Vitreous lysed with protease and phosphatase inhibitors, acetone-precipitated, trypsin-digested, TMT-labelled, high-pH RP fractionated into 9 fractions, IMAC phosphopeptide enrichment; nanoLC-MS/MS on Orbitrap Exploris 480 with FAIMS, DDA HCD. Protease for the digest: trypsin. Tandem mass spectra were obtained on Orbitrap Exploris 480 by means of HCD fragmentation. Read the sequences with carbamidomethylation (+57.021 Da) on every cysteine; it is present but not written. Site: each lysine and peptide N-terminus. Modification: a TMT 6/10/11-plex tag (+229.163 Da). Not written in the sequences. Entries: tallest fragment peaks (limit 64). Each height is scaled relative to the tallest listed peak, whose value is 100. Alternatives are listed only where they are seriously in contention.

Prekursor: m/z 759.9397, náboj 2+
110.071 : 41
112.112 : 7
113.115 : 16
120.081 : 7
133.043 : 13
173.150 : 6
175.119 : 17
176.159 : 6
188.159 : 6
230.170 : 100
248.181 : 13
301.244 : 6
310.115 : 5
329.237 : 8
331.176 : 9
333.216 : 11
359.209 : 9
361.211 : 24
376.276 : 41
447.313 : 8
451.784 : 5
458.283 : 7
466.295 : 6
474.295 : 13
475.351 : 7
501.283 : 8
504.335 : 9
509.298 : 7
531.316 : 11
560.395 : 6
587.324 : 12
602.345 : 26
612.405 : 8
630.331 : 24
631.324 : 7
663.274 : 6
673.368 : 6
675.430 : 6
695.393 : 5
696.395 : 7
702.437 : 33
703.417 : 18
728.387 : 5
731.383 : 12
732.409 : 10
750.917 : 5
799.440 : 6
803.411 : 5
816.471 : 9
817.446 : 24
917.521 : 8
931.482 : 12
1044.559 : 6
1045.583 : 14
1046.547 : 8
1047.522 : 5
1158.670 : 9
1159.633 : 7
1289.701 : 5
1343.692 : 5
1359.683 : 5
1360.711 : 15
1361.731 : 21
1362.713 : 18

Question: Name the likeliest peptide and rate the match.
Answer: MLGATNPTQK [secure, 99%]

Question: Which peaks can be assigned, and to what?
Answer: y1 (376.276) | y2 (504.335) | y4 (702.437) | y5 (816.471) | y6 (917.521) | y8 (1045.583) | y9 (1158.670) | b1 (361.211) | b2 (474.295) | b3 (531.316) | b6 (817.446) | b6-H2O (799.440) | a1 (333.216) | cleaved tag (230.170)